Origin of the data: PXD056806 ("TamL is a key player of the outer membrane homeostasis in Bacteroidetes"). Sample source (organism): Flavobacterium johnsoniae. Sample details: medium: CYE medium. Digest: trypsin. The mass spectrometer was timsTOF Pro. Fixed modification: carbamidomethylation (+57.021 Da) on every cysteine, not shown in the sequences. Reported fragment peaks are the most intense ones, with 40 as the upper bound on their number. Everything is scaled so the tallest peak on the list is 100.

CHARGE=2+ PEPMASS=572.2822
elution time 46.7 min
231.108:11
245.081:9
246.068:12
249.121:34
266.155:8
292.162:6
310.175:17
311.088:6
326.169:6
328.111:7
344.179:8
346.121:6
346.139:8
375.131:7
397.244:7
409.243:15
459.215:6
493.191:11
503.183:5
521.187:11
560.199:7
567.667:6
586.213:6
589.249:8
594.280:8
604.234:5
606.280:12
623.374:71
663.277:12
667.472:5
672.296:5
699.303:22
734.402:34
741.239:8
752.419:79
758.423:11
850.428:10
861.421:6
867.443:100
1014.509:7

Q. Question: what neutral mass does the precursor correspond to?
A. The calculation (m/z − 1.00728) × 2 returns 1142.550 Da.

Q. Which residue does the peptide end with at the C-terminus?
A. Residue: lysine (K).

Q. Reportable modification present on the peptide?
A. No, none.

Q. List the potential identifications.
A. EFDETIVYK
Est. probability: 0.99

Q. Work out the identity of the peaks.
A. y2 310.175, y3 409.243, y5 623.374, y6 752.419, y7 867.443, y8 1014.509, b4 521.187, y6-H2O 734.402, a2 249.121, a4 493.191, int. ETI-H2O 326.169, int. DET-H2O 328.111, int. ETI 344.179, int. DET 346.121

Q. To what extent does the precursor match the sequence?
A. Calculated m/z: 572.2821; error: +0.3 ppm.

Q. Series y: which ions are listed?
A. y2, y3, y5, y6, y7 and y8.

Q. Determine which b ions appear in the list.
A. b4.

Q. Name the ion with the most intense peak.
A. m/z 867.443 corresponds to y7, i.e. the last 7 residues (DETIVYK), charge 1+.